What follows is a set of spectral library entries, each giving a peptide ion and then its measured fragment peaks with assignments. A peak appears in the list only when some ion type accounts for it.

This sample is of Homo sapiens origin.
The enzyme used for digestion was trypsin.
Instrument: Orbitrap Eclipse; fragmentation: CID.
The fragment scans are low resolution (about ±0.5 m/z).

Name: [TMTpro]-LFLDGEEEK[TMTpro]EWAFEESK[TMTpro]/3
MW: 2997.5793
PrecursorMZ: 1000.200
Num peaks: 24
418.30 11 b1
451.26 9 y1
538.37 17 y2
667.42 14 y3
793.51 60 b4
794.58 13 b4 isotope
796.48 18 y4
835.32 16 b9++
881.71 11 y9++
900.09 60 b10++
943.53 27 y5
946.17 13 y10++
1014.56 21 y6
1028.57 29 b12++
1102.35 25 b13++
1103.64 100 y13++
1161.38 16 y14++
1166.68 29 b14++
1200.63 22 y7
1217.50 14 y15++
1231.27 27 b15++
1274.79 13 b16++
1291.08 22 y16++
1329.83 11 y8
Match probability: 99%

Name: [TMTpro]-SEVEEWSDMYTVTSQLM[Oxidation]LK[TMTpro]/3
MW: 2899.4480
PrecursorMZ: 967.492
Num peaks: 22
451.34 55 y1
564.43 43 y2
699.47 14 b9++
711.44 39 y3
780.78 19 b10++
822.37 26 b11-H2O++
824.58 41 y4
831.49 17 b11++
872.10 85 b12-H2O++
878.49 13 b5
922.63 18 b13-H2O++
931.57 55 b13++
1021.60 15 y6-H2O
1039.63 26 y6
1064.55 17 b6
1095.73 100 b16++
1140.66 30 y7
1151.68 14 b7
1168.93 34 b17++
1225.61 42 b18++
1560.70 18 b10
1760.80 14 b12
Match probability: 99%